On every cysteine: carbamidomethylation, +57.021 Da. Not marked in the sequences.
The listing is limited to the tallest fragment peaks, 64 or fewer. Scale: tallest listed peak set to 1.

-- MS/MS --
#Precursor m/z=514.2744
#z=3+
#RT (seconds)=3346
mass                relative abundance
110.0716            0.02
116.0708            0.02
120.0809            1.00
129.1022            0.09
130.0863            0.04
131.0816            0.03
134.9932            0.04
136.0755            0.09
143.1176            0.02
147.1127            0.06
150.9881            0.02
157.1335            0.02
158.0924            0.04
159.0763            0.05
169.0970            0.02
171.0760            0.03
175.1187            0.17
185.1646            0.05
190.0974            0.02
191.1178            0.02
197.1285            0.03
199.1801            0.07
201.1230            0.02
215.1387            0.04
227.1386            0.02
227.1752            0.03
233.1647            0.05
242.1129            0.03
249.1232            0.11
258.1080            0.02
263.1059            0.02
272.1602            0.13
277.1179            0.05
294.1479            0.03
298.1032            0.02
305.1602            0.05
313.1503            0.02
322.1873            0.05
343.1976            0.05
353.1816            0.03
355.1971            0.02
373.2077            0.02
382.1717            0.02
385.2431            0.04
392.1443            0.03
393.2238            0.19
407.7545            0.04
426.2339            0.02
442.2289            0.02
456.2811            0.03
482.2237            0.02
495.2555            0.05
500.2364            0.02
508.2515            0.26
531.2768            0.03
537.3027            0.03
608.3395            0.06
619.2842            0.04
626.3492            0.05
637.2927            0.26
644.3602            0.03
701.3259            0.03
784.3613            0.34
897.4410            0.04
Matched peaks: y1+ +R (175.1187); y2+ +F (322.1873); y3+ +A (393.2238); y4+ +D (508.2515); y5+ +E (637.2927); y6+ +F (784.3613); y7+ +I (897.4410); b2+ +TG (159.0763); b3+ +L (272.1602); b4+ +I (385.2431); b7+ +STA (644.3602); y1-NH3+ (158.0924); y2-NH3+ (305.1602); y5-H2O+ (619.2842); b7-H2O+ (626.3492); a2+ (131.0816); int(LI-CO) (199.1801); int(IS) (201.1230); int(LI) (227.1752); int(FE-CO) (249.1232); int(FE) (277.1179); int(ISTA) (373.2077); int(FED) (392.1443); immonium F (120.0809)
Proposed peptide: TGLISTAIFEDAFR
Probability: 0.99
Modified residues: none
Error: +5.2 ppm
Backbone bonds with an ion: 10 of 13
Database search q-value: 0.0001
Measured neutral mass: 1539.801 Da
Residues the ladder does not order: T1-G2, S5-A7

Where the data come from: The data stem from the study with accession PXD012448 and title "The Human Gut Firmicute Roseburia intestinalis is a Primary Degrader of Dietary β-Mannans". The analysed material came from Roseburia intestinalis L1-82. The digestion used trypsin. Instrument: Q Exactive, HCD.